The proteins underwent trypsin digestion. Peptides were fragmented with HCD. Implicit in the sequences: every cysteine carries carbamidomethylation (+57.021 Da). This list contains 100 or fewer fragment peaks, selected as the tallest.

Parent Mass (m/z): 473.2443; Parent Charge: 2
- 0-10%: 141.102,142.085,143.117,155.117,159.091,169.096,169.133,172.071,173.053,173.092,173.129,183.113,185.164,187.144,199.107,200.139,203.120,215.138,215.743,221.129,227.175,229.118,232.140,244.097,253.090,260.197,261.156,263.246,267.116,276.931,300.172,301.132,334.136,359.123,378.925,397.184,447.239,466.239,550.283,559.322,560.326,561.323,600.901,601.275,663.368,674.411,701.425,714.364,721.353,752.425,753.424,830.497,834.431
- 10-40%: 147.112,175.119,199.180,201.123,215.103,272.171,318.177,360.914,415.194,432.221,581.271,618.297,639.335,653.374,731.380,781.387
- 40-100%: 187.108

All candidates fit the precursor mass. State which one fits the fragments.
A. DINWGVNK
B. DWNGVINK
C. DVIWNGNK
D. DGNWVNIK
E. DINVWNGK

Result: C, DVIWNGNK.

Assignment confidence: 99%
Labelled peaks:
a2: 187.108
y6: 731.380
y5: 618.297
b2: 215.103
y4: 432.221
y1: 147.112
y3: 318.177
y4-NH3: 415.194
int. IW: 300.172
y5-NH3: 601.275
immonium W: 159.091
y6-NH3: 714.364
y2: 261.156
int. NG: 172.071